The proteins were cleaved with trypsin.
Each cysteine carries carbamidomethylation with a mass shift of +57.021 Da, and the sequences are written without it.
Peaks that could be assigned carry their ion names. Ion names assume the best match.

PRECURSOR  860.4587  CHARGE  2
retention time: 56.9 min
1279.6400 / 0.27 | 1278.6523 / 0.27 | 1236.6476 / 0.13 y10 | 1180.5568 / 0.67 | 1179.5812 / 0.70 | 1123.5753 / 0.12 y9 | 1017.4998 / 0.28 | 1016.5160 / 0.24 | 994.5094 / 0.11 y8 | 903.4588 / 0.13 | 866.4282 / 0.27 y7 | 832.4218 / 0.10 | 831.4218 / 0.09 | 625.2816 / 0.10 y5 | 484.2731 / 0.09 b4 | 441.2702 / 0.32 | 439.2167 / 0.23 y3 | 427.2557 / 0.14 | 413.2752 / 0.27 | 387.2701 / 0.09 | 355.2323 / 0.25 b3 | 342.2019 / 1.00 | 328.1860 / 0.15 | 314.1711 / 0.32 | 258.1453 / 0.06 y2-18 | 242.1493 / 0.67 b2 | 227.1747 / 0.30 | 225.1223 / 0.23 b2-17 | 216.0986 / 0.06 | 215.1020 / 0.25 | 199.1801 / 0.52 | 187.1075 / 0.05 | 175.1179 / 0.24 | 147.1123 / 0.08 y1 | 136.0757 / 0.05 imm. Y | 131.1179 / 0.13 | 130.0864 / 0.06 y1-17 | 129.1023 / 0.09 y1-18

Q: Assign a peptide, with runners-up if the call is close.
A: LQLELEKLQADYEK 99%